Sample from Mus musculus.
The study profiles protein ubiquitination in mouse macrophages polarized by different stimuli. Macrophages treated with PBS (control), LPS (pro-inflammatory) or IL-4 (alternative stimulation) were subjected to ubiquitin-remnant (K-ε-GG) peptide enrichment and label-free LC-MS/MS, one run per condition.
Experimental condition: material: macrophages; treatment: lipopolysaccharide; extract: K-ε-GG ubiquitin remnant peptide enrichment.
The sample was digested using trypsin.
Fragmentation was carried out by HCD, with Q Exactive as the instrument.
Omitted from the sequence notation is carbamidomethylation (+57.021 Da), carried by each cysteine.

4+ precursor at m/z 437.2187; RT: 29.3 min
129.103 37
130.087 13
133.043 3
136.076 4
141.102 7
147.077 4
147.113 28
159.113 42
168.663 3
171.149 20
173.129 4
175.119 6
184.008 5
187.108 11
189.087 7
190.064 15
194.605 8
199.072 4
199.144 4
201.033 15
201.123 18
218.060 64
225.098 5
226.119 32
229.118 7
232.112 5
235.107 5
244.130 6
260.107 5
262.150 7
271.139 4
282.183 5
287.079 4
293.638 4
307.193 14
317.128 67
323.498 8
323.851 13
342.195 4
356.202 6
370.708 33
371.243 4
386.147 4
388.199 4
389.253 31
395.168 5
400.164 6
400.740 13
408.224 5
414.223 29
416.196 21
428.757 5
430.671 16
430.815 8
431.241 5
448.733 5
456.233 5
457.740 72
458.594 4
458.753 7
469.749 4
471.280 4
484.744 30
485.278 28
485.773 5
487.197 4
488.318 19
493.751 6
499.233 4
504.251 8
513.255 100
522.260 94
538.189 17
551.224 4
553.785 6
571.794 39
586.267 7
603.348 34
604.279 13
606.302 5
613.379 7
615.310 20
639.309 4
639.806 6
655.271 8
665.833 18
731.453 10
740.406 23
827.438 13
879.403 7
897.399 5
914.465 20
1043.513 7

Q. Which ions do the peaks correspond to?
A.
m/z 147.113: y1
m/z 389.253: y2
m/z 488.318: y3
m/z 603.348: y4
m/z 740.406: y5
m/z 370.708: y5 2+
m/z 827.438: y6
m/z 414.223: y6 2+
m/z 914.465: y7
m/z 457.740: y7 2+
m/z 1043.513: y8
m/z 522.260: y8 2+
m/z 571.794: y9 2+
m/z 615.310: y10 2+
m/z 665.833: y11 2+
m/z 218.060: b2
m/z 317.128: b3
m/z 416.196: b4
m/z 604.279: b6
m/z 129.103: y1-H2O
m/z 130.087: y1-NH3
m/z 371.243: y2-H2O
m/z 448.733: y7-H2O 2+
m/z 513.255: y8-H2O 2+
m/z 606.302: y10-H2O 2+
m/z 499.233: b5-H2O
m/z 586.267: b6-H2O
m/z 190.064: a2
m/z 388.199: a4
m/z 159.113: internal SV-CO
m/z 171.149: internal VV-CO
m/z 173.129: internal VT-CO
m/z 187.108: internal SV
m/z 189.087: internal TS
m/z 199.144: internal VV
m/z 201.123: internal VT
m/z 225.098: internal SH
m/z 229.118: internal VE
m/z 232.112: internal CV-CO
m/z 260.107: internal CV
m/z 133.043: imm C(cam)

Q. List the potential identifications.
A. GCVVTSVESSHDVK[+114.0429]K
Estimated probability: 99%